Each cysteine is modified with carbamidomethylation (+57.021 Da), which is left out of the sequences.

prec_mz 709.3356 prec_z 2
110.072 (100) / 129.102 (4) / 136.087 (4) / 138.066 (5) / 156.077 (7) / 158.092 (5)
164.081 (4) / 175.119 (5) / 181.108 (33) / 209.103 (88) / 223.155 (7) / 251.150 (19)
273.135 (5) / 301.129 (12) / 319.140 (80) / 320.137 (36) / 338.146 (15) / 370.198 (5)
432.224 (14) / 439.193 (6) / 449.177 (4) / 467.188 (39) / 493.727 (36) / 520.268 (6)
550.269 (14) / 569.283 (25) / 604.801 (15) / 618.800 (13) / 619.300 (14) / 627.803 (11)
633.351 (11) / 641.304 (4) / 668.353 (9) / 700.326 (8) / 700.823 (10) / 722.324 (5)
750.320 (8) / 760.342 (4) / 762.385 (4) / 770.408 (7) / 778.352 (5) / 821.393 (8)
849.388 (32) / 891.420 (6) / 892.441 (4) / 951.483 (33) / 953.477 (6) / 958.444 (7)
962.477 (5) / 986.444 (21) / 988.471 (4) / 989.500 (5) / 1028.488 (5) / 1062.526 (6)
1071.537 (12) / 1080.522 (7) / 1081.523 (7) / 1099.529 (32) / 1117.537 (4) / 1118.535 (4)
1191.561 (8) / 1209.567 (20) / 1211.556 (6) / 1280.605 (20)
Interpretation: HAEEPWVHLHY
P(correct): 0.99
Modified residues: none; Formula: C67H88N18O17; Precursor error: -0.6 ppm; Matched intensity: 85%; From protein: DNA-directed RNA polymerase III subunit RPC5 (POLR3E, Q9NVU0); Location: 200-210; Protein's organism: Homo sapiens
Interpreted peaks: 319.140 (y2), 432.224 (y3), 569.283 (y4), 668.353 (y5), 951.483 (y7), 1080.522 (y8), 1209.567 (y9), 1280.605 (y10), 209.103 (b2), 338.146 (b3), 467.188 (b4), 750.320 (b6), 849.388 (b7), 986.444 (b8), 493.727 (b8++), 1099.529 (b9), 550.269 (b9++), 618.800 (b10++), 301.129 (y2-H2O), 1191.561 (y9-H2O), 320.137 (b3-H2O), 449.177 (b4-H2O), 1081.523 (b9-H2O), 181.108 (a2), 439.193 (a4), 722.324 (a6), 821.393 (a7), 1071.537 (a9), 700.326 (parent-H2O++), 700.823 (parent-NH3++), 223.155 (internal HL-CO), 251.150 (internal HL), 520.268 (internal PWVH), 633.351 (internal PWVHL), 770.408 (internal PWVHLH), 110.072 (imm H), 619.300 (b10++ iso1)

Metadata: Sampled organism(s): Homo sapiens. The fragments were produced by HCD.